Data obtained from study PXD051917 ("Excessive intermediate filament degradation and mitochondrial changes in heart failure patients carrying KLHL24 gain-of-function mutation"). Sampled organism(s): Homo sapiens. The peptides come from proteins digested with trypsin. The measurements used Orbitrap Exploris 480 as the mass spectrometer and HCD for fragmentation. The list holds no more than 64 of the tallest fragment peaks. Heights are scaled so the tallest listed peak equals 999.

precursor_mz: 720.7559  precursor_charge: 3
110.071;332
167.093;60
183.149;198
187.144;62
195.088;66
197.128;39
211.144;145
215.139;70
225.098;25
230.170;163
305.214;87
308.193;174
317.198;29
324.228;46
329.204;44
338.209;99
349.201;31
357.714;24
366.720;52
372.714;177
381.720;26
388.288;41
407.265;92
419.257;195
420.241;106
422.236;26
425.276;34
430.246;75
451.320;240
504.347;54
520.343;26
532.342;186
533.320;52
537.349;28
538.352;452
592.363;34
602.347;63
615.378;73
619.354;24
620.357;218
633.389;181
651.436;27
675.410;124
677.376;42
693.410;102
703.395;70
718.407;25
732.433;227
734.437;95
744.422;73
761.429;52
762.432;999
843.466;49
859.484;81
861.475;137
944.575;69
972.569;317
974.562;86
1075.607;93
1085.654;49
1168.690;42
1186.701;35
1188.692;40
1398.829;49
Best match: [TMTpro]-NITEPIITLEGHSK[TMTpro], 99%
Molecular formula: C84[13C]14H164N20[15N]4O29 | Calculated monoisotopic mass: 2159.2447 Da | Mass error: +0.5 ppm | Bond coverage: 13 of 13 | Protein match: Coronin-6 (CORO6, Q6QEF8) | Residues: 119-132 | Species: Homo sapiens | Observed mass: 2159.246 Da | Order not shown by the fragments: none
Fragment assignments: H immonium = 110.071, internal-GH-28 = 167.093, internal-PI-28 = 183.149, internal-IT-28 = 187.144, internal-GH = 195.088, internal-IT-18 = 197.128, internal-PI = 211.144, internal-IT = 215.139, internal-HS = 225.098, tag ion = 305.214, internal-PII = 324.228, y3-18(2+) = 329.204, y3(2+) = 338.209, y4-18(2+) = 357.714, y4(2+) = 366.720, b1 = 419.257, y5-18(2+) = 422.236, internal-PIIT = 425.276, y1 = 451.320, a2 = 504.347, y2-18 = 520.343, b2 = 532.342, y2 = 538.352, b3-18 = 615.378, b3 = 633.389, y3 = 675.410, y4 = 732.433, a4 = 734.437, b4-18 = 744.422, b4 = 762.432, y5-18 = 843.466, b5 = 859.484, y5 = 861.475, a6 = 944.575, b6 = 972.569, y6 = 974.562, y7 = 1075.607, b7 = 1085.654, b8-18 = 1168.690, b8 = 1186.701, y8 = 1188.692, y10 = 1398.829